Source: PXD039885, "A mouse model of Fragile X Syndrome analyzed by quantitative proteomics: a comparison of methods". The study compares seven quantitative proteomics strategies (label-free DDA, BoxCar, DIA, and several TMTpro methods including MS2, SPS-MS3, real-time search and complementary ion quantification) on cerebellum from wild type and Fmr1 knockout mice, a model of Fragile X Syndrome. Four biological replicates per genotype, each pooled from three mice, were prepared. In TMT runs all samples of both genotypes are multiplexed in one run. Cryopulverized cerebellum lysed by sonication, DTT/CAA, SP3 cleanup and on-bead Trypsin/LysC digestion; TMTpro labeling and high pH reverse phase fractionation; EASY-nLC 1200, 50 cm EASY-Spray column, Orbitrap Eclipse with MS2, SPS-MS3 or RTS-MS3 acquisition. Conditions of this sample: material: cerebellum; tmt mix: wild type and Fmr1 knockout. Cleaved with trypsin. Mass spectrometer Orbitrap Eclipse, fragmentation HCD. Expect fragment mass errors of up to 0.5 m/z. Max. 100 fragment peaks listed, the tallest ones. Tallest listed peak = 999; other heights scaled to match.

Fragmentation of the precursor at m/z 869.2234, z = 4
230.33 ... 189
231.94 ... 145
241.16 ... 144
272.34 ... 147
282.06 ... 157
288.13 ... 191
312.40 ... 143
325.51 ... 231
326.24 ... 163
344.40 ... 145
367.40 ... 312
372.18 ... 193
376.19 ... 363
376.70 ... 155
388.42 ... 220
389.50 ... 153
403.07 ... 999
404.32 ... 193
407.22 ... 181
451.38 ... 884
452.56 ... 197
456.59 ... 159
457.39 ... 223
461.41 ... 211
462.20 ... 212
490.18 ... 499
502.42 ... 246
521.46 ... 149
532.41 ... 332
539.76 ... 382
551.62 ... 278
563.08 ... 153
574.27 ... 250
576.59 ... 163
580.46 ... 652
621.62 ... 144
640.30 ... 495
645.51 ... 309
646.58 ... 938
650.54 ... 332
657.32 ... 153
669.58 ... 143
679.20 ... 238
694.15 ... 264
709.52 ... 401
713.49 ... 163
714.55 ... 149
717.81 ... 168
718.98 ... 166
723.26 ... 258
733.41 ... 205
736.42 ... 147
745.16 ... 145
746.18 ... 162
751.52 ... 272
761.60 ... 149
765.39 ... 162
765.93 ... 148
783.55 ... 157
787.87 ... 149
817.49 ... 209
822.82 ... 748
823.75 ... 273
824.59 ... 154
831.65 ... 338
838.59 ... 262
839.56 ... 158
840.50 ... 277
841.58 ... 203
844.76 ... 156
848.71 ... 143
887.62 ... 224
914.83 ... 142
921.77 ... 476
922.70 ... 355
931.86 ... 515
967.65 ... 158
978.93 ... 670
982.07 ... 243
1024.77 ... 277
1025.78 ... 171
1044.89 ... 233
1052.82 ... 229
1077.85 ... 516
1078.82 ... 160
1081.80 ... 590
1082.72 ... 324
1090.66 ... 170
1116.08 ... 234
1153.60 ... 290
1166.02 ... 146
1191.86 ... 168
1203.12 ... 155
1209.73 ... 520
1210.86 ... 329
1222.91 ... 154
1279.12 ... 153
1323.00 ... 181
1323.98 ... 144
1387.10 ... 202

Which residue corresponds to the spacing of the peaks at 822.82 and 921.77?
Here the gap is 98.95, a match for valine (V) with its residue mass of 99.07.

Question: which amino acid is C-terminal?
Lysine [K].

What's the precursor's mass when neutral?
The neutral mass is 3472.864 Da, from (m/z − 1.00728) × 4.

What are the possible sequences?
(tmtpro)-M(ox)VVTAVGVNSQTGIIFTLLGAGGEEEEK(tmtpro)
Conf.: 0.99

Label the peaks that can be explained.
451.38 = y1, 551.62 = b2, 580.46 = y2, 650.54 = b3, 709.52 = y3, 751.52 = b4, 822.82 = b5, 823.75 = b5 M+1, 838.59 = y4, 839.56 = y4 M+1, 921.77 = b6, 922.70 = b6 M+1, 967.65 = y5, 978.93 = b7, 1024.77 = y6, 1025.78 = y6 M+1, 1077.85 = b8, 1078.82 = b8 M+1, 1081.80 = y7, 1082.72 = y7 M+1, 1191.86 = b9, 1209.73 = y9, 1210.86 = y9 M+1, 1323.00 = y10, 1323.98 = y10 M+1

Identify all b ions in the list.
b2, b3, b4, b5, b6, b7, b8 and b9.

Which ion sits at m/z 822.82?
Identity of m/z 822.82: b5 - the first 5 residues (MVVTA), charge 1+.